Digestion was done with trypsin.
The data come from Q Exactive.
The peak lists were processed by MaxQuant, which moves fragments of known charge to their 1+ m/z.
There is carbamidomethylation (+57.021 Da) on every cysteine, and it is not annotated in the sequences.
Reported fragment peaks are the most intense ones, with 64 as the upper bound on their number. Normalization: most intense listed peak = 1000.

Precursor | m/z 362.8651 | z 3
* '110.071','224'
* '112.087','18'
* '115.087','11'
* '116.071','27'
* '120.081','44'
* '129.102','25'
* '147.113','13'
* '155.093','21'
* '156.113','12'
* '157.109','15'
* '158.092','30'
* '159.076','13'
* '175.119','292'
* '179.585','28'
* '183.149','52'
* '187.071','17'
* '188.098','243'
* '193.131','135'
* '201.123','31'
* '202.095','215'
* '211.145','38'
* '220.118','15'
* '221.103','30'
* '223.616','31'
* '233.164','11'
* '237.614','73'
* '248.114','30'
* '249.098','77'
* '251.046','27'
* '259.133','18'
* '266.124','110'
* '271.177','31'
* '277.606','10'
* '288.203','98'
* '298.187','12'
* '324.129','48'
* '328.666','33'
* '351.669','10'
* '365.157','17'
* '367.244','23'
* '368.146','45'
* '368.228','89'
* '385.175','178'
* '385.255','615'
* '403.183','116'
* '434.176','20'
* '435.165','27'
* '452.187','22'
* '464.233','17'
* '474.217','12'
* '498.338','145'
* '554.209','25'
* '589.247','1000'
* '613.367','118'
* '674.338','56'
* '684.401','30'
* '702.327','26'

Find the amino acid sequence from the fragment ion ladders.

The precursor m/z of 362.8651 at charge 3+ translates to a neutral mass of 1085.573 Da.

Stepping through the y ions from the C-terminus, beginning from water plus a proton (19.018):
y1 175.119: +156.101 = R
y2 288.203: +113.084 = L/I
y3 385.255: +97.052 = P
y4 498.338: +113.083 = L/I
y5 613.367: +115.029 = D
y6 684.401: +71.034 = A
The whole peptide (MH+) lies 402.18 above the last y ion, matching a stretch of undetermined residues

b series, N-terminal residue first, counted from a proton (1.007):
b2 266.124: +265.117 = tentatively H + Q, order unknown
b3 403.183: +137.059 = H
b4 474.217: +71.034 = A
b5 589.247: +115.030 = D
b6 702.327: +113.080 = L/I
Mass difference, last b ion to MH+ minus H2O: 366.24 = a stretch of undetermined residues

Together the steps give <gap 265.117>HADLPLR, with each open stretch written as its mass. L stands for leucine or isoleucine, which have the same mass.

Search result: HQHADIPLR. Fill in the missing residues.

265.117 Da is HQ, whose residues add up to 265.117.
The whole peptide comes to 1085.573 Da, against 1085.573 measured.

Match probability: 0.99
Peak identities: 175.12 [y1] | 288.20 [y2] | 385.26 [y3] | 193.13 [y3^2] | 498.34 [y4] | 613.37 [y5] | 684.40 [y6] | 266.12 [b2] | 403.18 [b3] | 202.10 [b3^2] | 474.22 [b4] | 237.61 [b4^2] | 589.25 [b5] | 702.33 [b6] | 351.67 [b6^2] | 157.11 [y1-18] | 158.09 [y1-17] | 271.18 [y2-17] | 367.24 [y3-18] | 368.23 [y3-17] | 248.11 [b2-18] | 249.10 [b2-17] | 385.18 [b3-18] | 674.34 [a6] | 159.08 [internal AD-28] | 183.15 [internal IP-28] | 187.07 [internal AD] | 211.15 [internal IP] | 324.13 [internal HAD] | 452.19 [internal QHAD] | 110.07 [immonium H] | 112.09 [immonium R-17]